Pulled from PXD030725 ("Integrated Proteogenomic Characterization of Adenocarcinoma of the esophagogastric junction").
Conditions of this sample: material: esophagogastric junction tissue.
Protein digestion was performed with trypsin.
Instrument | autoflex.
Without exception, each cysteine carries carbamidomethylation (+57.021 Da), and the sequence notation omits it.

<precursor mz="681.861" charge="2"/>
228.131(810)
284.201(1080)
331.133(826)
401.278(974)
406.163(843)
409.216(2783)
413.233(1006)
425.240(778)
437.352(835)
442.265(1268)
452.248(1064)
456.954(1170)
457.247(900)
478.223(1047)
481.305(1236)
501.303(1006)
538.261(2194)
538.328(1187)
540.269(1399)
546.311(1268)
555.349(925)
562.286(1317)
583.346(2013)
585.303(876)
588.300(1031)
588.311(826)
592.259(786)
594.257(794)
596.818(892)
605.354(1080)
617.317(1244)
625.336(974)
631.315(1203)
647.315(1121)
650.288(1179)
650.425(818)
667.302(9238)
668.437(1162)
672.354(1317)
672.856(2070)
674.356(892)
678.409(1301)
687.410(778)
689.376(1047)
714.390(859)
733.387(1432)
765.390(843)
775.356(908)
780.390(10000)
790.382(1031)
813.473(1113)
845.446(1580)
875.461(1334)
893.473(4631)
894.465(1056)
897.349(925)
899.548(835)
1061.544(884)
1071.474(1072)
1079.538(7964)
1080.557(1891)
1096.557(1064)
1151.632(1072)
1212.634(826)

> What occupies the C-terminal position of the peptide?
Arginine, written R.

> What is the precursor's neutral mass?
That works out to 1361.707 Da: (m/z − 1.00728) × 2.

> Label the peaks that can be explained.
409.216 → y3
538.261 → y4
667.302 → y5
780.390 → y6
893.473 → y7
1079.538 → y9
540.269 → y9²⁺
596.818 → y10²⁺
625.336 → y11²⁺
284.201 → b3
583.346 → b6
650.288 → y5-NH3
875.461 → y7-H2O
1061.544 → y9-H2O
588.300 → y10-NH3²⁺
452.248 → b5-H2O
678.409 → b7-H2O
555.349 → a6
672.856 → precursor-H2O²⁺
406.163 → int. EEF

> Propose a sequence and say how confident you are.
LGLGELLEEFSR [confident]

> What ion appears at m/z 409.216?
The ion y3 accounts for m/z 409.216: the last 3 residues (FSR), charge 1+.

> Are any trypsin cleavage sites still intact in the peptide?
Missed cleavages: none.

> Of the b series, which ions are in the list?
b3 and b6.